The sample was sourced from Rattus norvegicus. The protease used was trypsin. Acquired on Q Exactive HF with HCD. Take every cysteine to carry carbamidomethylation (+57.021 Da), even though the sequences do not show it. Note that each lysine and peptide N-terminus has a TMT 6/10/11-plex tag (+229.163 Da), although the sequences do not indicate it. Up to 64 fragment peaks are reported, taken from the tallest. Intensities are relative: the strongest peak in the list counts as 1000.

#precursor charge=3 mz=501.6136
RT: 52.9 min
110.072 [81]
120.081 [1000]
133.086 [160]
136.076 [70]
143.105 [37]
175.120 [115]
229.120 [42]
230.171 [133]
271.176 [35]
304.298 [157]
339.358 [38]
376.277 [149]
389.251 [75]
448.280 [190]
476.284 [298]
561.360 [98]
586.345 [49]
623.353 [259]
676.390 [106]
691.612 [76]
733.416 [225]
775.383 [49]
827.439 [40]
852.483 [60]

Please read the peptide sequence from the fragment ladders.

Precursor m/z = 501.6136, charge = 3+, neutral mass = 1501.819 Da.

y series from the C-terminal end, starting value H2O + H+ (19.018):
y1 175.120: +156.102 = R
y3 389.251: +214.131 = tentatively L/I + T, order unknown
y4 476.284: +87.033 = S
y5 623.353: +147.069 = F
y7 827.439: +204.086 = tentatively F + G, order unknown
Mass difference, last y ion to MH+: 675.39 = residues not identified by this step

b-ion series, N-terminus onward, starting at 1.007 (a proton):
b2 448.280: +447.273 = tentatively A + F, after taking off the terminal +229.16, order unknown
b3 561.360: +113.080 = L/I
b4 676.390: +115.030 = D
b5 733.416: +57.026 = G

b 733.416 plus y 623.353 differs from the neutral mass plus two protons by 147.06 = F

Result: [447.273]LDGFFS[214.131]R, incomplete where a mass is shown. L stands for leucine or isoleucine, which have the same mass.

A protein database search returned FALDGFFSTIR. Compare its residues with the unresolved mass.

447.273: (tmt)-FA, 447.268 by calculation
214.131: TI, 214.132 by calculation
Its calculated mass is 1501.813 Da, and the precursor gives 1501.819.

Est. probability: 0.99
Peak assignments: 120.081 immonium F; 175.120 y1; 229.120 internal LD; 230.171 whole tag; 271.176 y2-NH3; 389.251 y3; 448.280 b2; 476.284 y4; 561.360 b3; 623.353 y5; 676.390 b4; 733.416 b5; 827.439 y7